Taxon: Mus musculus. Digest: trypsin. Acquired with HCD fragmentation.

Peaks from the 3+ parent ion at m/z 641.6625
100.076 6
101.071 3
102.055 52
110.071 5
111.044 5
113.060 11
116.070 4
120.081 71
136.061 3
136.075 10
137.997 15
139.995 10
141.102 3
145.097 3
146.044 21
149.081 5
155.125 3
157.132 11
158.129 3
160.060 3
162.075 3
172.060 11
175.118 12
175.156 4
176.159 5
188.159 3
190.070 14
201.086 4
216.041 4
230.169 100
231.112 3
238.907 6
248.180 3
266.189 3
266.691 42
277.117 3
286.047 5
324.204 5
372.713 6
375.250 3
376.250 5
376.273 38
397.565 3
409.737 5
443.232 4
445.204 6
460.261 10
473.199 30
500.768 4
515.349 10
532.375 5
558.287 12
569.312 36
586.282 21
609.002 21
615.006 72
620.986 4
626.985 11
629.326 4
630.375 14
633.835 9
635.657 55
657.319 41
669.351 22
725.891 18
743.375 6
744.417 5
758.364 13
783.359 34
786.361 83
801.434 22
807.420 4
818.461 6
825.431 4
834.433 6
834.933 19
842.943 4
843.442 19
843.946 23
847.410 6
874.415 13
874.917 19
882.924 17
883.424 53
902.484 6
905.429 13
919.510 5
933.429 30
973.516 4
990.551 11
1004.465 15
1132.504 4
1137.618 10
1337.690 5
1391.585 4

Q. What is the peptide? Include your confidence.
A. (+229.16)-Y(+79.97)LAEFATGNDRK(+229.16)
Reliability: 99%

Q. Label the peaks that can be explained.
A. 102.055 -> imm. E | 120.081 -> imm. F | 136.075 -> imm. Y | 201.086 -> internal AE | 216.041 -> imm. Y(ph) | 230.169 -> cleaved tag | 266.691 -> y2 2+ | 277.117 -> internal EF | 324.204 -> y3 2+ | 372.713 -> y4-NH3 2+ | 376.273 -> y1 | 409.737 -> y5 2+ | 445.204 -> a1 | 460.261 -> y6 2+ | 473.199 -> b1 | 515.349 -> y2-NH3 | 532.375 -> y2 | 558.287 -> a2 | 569.312 -> y8 2+ | 586.282 -> b2 | 609.002 -> precursor-H3PO4 3+ | 629.326 -> a3 | 630.375 -> y3-NH3 | 633.835 -> y9 2+ | 635.657 -> precursor-H2O 3+ | 657.319 -> b3 | 669.351 -> y10 2+ | 725.891 -> y11 2+ | 744.417 -> y4-NH3 | 758.364 -> a4 | 786.361 -> b4 | 801.434 -> y5-NH3 | 818.461 -> y5 | 902.484 -> y6-NH3 | 905.429 -> a5 | 919.510 -> y6 | 933.429 -> b5 | 973.516 -> y7-NH3 | 990.551 -> y7 | 1004.465 -> b6 | 1137.618 -> y8 | 1337.690 -> y10

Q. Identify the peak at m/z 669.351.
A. m/z 669.351 corresponds to y10 2+, i.e. the last 10 residues (AEFATGNDRK), charge 2+.

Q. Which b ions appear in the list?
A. b1, b2, b3, b4, b5 and b6.

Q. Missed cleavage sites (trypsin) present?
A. 1, located after R11.